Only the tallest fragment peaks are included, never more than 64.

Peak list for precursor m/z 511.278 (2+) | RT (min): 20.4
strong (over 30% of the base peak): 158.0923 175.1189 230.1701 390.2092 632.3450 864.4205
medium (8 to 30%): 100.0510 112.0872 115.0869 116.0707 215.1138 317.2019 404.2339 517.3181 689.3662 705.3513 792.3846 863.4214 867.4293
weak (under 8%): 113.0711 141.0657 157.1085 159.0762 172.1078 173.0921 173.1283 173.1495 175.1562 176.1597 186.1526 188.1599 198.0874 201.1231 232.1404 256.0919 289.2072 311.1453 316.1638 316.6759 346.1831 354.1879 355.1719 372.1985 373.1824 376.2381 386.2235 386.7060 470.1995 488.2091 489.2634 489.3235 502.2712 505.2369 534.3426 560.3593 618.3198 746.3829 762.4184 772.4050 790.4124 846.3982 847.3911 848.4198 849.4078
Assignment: (tmt)-SSLDGTGR
Assignment confidence: 99%
Molecular formula: C38[13C]4H73N12[15N]O16 | Theoretical neutral mass: 1020.5403 Da | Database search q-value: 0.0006 | From protein: Nidogen-2 (NID2, A0A5F9CU78) | Residues: 1184-1191 | Observed mass: 1020.541 Da
Peak identities: 390.2092 y4, 632.3450 b4, 230.1701 cleaved tag, 175.1189 y1, 158.0923 y1-NH3, 215.1138 y2-NH3, 689.3662 b5, 404.2339 b2, 112.0872 Imm-R-NH3, 517.3181 b3, 317.2019 b1, 705.3513 y7, 790.4124 b6, 373.1824 y4-NH3, 289.2072 a1, 232.1404 y2, 376.2381 a2, 762.4184 a6, 489.3235 a3, 618.3198 y6, 372.1985 y4-H2O, 316.1638 y3-NH3, 173.1283 internal-SL-CO, 505.2369 y5, 141.0657 internal-GT-H2O, 488.2091 y5-NH3, 159.0762 internal-GT, 502.2712 prec-H2O^2, 386.2235 b2-H2O, 157.1085 y1-H2O, 772.4050 b6-H2O, 201.1231 internal-SL

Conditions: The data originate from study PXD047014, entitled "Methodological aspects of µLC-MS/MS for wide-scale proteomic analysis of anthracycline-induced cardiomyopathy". The biological source of the sample is Oryctolagus cuniculus. Sample details: strain: New Zealand White; material: left ventricular myocardium; tmt channels: daunorubicin-treated and saline control, 3 animals each. The protease here was trypsin. How were the spectra acquired? On Q Exactive, using HCD.